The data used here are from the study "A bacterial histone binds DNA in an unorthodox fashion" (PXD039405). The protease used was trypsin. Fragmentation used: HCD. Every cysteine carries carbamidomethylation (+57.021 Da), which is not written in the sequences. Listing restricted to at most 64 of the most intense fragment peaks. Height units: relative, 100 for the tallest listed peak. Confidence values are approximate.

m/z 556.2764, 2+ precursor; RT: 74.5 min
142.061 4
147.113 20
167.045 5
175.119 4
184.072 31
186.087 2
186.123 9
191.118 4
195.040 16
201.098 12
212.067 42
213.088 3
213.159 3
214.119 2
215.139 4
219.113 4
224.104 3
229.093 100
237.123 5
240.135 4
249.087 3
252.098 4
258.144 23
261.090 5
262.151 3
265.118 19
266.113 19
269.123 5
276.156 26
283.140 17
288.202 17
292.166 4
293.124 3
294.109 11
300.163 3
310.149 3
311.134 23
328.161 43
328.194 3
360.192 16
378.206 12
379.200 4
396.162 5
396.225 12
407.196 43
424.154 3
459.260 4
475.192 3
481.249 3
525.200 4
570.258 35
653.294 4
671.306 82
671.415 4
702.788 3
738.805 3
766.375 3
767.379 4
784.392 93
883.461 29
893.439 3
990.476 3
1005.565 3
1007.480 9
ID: NNVITYMEK (99%)
Formula: C48H78N12O16S
Calculated monoisotopic mass: 1110.5379 Da
Mass error: +0.3 ppm
Share of listed intensity explained: 72%
Backbone bonds with an ion: 7 of 8
Protein's organism: Bdellovibrio bacteriovorus
Precursor neutral mass: 1110.538 Da
Fragment annotation: b2 = 229.093, y6 = 784.392, y5 = 671.306, y3 = 407.196, b3 = 328.161, b2-NH3 = 212.067, y4 = 570.258, y7 = 883.461, y2 = 276.156, y2-H2O = 258.144, b3-NH3 = 311.134, y1 = 147.113, internal TY = 265.118, a2 = 201.098, internal NV-CO = 186.123, internal ME = 261.090, internal TY-CO = 237.123, internal TYM = 396.162, internal TYME = 525.200, y5-H2O = 653.294, internal IT = 215.139, internal YME = 424.154, internal VI = 213.159, y6-H2O = 766.375, b3-H2O = 310.149, a3 = 300.163, internal NV = 214.119